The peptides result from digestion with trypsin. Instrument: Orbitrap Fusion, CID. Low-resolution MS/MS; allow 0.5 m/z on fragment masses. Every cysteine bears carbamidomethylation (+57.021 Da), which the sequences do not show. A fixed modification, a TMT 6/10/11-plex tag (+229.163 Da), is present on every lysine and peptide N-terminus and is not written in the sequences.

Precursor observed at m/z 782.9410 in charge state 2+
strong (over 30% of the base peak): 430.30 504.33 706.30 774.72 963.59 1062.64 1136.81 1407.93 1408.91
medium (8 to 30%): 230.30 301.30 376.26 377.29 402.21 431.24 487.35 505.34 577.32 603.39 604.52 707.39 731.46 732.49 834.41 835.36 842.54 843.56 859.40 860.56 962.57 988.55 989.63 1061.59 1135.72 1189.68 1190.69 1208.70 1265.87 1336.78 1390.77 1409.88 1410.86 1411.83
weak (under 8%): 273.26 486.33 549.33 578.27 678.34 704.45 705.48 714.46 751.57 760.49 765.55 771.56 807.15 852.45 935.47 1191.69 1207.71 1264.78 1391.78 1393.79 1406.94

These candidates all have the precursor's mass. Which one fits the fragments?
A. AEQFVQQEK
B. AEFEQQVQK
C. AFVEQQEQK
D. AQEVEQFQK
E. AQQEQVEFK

Selected: B, AEFEQQVQK. Totals of matched b and y ions: 10 for A, 16 for B, 6 for C, 7 for D and 7 for E.

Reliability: 99%
Assigned peaks: 706.30 b4, 504.33 y2, 430.30 b2 or y5++, 603.39 y3, 376.26 y1, 962.57 b6, 859.40 y5, 731.46 y4, 1061.59 b7, 1135.72 y7, 834.41 b5, 577.32 b3, 505.34 y2 M+1, 1189.68 b8, 301.30 b1, 732.49 y4 M+1, 487.35 y2-NH3, 604.52 y3 M+1, 988.55 y6, 842.54 y5-NH3, 402.21 a2, 1264.78 y8, 578.27 b3 M+1, 486.33 y2-H2O, 549.33 a3, 678.34 a4, 273.26 a1, 714.46 y4-NH3